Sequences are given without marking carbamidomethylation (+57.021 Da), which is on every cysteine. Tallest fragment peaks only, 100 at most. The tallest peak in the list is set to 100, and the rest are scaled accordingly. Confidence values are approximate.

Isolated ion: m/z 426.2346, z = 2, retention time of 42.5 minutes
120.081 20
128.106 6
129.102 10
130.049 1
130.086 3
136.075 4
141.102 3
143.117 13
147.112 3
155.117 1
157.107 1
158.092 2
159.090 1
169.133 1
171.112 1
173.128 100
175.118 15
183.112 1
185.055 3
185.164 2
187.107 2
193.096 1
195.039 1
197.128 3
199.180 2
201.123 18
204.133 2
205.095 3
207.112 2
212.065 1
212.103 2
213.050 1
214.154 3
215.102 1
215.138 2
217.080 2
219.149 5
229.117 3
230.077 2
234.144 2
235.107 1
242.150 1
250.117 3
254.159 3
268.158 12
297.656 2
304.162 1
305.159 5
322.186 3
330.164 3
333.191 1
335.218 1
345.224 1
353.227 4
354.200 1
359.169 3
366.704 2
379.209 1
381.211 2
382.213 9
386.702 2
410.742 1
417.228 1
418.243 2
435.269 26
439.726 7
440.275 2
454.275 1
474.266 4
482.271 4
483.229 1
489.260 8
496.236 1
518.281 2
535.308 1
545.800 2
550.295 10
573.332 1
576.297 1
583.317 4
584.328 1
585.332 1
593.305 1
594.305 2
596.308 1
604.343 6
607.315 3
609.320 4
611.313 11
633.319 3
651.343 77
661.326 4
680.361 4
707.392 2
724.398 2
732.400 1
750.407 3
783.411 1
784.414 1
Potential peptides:
- TVTDLFR [high, 99%]
Mods: none | Elemental formula: C38H62N10O12 | Calculated monoisotopic mass: 850.4549 Da | Precursor error: -0.3 ppm | Matched intensity: 57% | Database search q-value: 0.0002 | Taxon: Phaeodactylum tricornutum | Precursor neutral mass: 850.455 Da | Residues the ladder does not order: none
Peak labels: 175.118 (y1), 322.186 (y2), 435.269 (y3), 550.295 (y4), 651.343 (y5), 750.407 (y6), 201.123 (b2), 157.107 (y1-18), 158.092 (y1-17), 305.159 (y2-17), 418.243 (y3-17), 732.400 (y6-18), 366.704 (y6-18^2), 183.112 (b2-18), 173.128 (a2), 417.228 (parent-18^2), 217.080 (TD internal), 229.117 (DL internal), 330.164 (TDL internal), 120.081 (Imm-F)

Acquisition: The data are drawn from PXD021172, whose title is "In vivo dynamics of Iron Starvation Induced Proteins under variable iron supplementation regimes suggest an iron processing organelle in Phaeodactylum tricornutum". The origin of the sample is Phaeodactylum tricornutum. Experimental condition: material: cells. The protein sample was treated with trypsin for digestion. MS/MS acquired on Q Exactive Plus.